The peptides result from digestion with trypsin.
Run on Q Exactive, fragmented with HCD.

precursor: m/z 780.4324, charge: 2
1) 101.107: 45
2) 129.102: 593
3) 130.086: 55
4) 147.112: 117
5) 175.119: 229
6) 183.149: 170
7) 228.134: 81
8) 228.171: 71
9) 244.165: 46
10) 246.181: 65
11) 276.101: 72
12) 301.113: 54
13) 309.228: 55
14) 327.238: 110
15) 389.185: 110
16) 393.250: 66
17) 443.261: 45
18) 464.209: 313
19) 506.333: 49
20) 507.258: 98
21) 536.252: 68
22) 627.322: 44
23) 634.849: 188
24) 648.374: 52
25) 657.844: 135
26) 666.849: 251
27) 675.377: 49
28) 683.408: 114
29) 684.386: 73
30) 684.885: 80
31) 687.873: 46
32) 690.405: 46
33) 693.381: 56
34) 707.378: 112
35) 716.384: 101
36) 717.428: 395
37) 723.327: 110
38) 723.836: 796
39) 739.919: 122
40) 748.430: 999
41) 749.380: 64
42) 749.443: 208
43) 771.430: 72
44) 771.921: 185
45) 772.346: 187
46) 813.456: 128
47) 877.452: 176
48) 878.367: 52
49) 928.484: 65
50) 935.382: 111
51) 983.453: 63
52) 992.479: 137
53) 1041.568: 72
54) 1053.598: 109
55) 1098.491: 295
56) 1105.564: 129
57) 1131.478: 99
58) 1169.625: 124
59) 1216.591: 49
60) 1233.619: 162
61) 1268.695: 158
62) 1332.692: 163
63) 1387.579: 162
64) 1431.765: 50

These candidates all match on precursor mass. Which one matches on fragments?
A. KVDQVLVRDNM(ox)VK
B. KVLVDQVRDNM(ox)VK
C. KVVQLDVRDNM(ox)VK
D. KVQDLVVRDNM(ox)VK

Answer C: KVVQLDVRDNM(ox)VK.

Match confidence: 99%
Identified fragments: a1 at 101.107 | y1-H2O at 129.102 | y1-NH3 at 130.086 | y1 at 147.112 | b2 at 228.171 | y2 at 246.181 | b3-H2O at 309.228 | b3 at 327.238 | y4-CH4SO at 443.261 | y4 at 507.258 | y11-CH4SO++ at 634.849 | b11++ at 657.844 | y11++ at 666.849 | b6 at 683.408 | y12-CH4SO++ at 684.386 | y12-CH4SO++ isotope at 684.885 | b12++ at 707.378 | y12++ at 716.384 | precursor-CH4SO++ at 748.430 | precursor-H2O++ at 771.430 | precursor-NH3++ at 771.921 | y7-CH4SO at 813.456 | y7 at 877.452 | y8-CH4SO at 928.484 | y8 at 992.479 | y9-CH4SO at 1041.568 | b9 at 1053.598 | y9 at 1105.564 | y10-CH4SO at 1169.625 | y10-NH3 at 1216.591 | y10 at 1233.619 | y11-CH4SO at 1268.695 | y11 at 1332.692 | y12 at 1431.765